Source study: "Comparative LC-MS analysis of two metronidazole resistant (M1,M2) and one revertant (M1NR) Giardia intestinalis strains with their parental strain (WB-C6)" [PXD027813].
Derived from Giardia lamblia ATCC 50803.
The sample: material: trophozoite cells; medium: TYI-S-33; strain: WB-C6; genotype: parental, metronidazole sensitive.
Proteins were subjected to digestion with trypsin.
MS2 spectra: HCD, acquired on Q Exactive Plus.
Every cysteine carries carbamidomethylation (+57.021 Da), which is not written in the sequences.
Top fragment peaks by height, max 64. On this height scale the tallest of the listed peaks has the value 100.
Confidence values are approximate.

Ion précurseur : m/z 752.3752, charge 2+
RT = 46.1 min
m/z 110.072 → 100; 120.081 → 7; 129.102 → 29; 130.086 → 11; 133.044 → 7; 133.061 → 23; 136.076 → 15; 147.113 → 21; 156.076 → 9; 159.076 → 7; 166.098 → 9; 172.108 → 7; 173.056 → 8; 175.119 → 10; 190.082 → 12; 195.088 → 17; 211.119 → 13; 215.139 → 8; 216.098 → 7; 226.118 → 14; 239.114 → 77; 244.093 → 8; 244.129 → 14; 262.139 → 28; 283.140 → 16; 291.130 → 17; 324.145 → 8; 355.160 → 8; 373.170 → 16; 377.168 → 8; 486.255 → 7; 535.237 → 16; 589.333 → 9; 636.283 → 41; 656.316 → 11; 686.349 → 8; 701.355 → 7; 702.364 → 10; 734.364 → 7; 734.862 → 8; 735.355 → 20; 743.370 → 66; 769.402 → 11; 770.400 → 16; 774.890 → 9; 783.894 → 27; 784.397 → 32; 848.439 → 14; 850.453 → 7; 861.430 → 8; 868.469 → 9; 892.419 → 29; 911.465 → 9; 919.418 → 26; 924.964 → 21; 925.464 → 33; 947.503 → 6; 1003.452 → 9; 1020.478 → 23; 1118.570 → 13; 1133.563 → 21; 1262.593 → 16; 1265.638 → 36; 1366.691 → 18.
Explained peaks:
H immonium	110.072
F immonium	120.081
y_1-H2O	129.102
y_1-NH3	130.086
y_1	147.113
int. TG	159.076
a_2	211.119
b_2	239.114
y_2-H2O	244.129
y_2	262.139
y_3	377.168
y_5	535.237
y_6	636.283
b_6	656.316
y_7	735.355
precursor-H2O(2+)	743.370
b_7	769.402
y_8	848.439
b_8-H2O	850.453
b_8	868.469
y_9	947.503
y_11	1118.570
y_12	1265.638
y_13	1366.691
Top hit: HTFGNVLVTGTDDK
Confidence: confident
Other candidates: none close
Formula: C65H102N18O23
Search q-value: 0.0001
Species: Giardia intestinalis
Precursor neutral mass: 1502.736 Da
Residues whose order the peaks leave open: G4-N5, G10-T11
Likely co-fragmented peptide: DKEIQGMDTELAR, charge 2, m/z 753.37; its peaks: y_1 175.119, b_3 373.170, b_4 486.255, y_5 589.333, y_8 892.419, y_9 1020.478, y_10 1133.563